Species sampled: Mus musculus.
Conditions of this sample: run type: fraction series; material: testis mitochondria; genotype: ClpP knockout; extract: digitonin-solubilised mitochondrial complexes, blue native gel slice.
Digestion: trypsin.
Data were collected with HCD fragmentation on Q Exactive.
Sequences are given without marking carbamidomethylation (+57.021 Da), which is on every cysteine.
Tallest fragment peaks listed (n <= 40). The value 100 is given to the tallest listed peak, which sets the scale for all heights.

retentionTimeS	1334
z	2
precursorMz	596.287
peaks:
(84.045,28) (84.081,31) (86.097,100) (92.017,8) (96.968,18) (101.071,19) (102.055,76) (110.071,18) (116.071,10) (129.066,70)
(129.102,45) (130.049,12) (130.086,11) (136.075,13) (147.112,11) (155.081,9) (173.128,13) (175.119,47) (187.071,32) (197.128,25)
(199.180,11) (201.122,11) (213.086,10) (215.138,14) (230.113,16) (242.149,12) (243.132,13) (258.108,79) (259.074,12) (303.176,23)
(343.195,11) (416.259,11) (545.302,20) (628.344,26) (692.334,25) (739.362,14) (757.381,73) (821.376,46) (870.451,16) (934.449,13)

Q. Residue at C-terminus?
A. Arginine (R).

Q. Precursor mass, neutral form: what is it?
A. By the relation M = (m/z − 1.00728) × 2, M is 1190.559 Da.

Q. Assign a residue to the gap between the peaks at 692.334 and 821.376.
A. Measured gap 129.042 versus residue mass 129.043: a match to glutamate (E).

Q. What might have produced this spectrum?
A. AGEIEM[Oxidation]ELQR
Confidence: confident
Lower-ranked matches: nothing close

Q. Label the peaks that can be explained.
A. 86.097 imm L/I; 258.108 b3; 102.055 imm E; 757.381 y6-CH4SO; 129.066 b2; 175.119 y1; 821.376 y6; 187.071 int(GE); 84.045 imm E-H2O; 692.334 y5; 303.176 y2; 545.302 y4; 101.071 a2; 230.113 a3; 215.138 int(EI-CO); 934.449 y7; 243.132 int(EI); 242.149 int(LQ); 416.259 y3

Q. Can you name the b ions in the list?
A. b2 and b3.

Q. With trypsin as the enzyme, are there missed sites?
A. No.

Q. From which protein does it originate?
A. Alanine aminotransferase 2 (Gpt2, Q8BGT5), residues 72 to 81.